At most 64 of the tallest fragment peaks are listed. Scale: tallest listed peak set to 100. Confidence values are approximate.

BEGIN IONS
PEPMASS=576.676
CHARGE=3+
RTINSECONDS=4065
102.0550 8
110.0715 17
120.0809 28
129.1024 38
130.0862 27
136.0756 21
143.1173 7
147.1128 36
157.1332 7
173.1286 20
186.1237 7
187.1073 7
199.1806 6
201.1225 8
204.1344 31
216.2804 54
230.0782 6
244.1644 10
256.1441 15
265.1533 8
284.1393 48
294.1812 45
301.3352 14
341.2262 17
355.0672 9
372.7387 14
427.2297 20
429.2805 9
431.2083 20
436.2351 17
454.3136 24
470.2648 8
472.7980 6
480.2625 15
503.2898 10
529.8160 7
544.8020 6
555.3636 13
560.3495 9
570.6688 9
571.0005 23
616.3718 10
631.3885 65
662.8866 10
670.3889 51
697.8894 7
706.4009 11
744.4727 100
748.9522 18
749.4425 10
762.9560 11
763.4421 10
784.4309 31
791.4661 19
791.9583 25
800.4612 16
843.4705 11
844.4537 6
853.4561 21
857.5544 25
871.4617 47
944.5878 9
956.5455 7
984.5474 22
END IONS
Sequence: RIALTDNSLIARSLGK, 0.99
Modified residues: none | Backbone bonds with an ion: 13 of 15 | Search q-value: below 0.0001 | Protein match: Large ribosomal subunit protein uL30 (Rpl7, P14148) | Location: 188-203
Marked peaks: y1 at 147.1128; y2 at 204.1344; y5 at 560.3495; y6 at 631.3885; y7 at 744.4727; y7^2 at 372.7387; y8 at 857.5544; y8^2 at 429.2805; y9 at 944.5878; y9^2 at 472.7980; y10^2 at 529.8160; b3 at 341.2262; b4 at 454.3136; b5 at 555.3636; b6 at 670.3889; b7 at 784.4309; b8 at 871.4617; b8^2 at 436.2351; b9 at 984.5474; b12^2 at 662.8866; b13^2 at 706.4009; y1-18 at 129.1024; y1-17 at 130.0862; y2-18 at 186.1237; y2-17 at 187.1073; b8-18 at 853.4561; b8-18^2 at 427.2297; b13-17^2 at 697.8894; a8 at 843.4705; a9 at 956.5455; precursor-18^3 at 570.6688; precursor-17^3 at 571.0005; SL-28 internal at 173.1286; SL internal at 201.1225; DN internal at 230.0782

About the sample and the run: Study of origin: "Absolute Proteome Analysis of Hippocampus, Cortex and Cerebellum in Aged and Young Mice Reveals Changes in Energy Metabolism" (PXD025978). Derived from Mus musculus. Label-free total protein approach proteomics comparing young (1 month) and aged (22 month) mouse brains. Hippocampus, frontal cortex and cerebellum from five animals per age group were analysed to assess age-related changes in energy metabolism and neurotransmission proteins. Sample conditions: strain: C57BL/10J; extract: SDS lysate, MED FASP LysC and trypsin digest. Protease: trypsin. MS/MS on Q Exactive HF, fragmentation by HCD.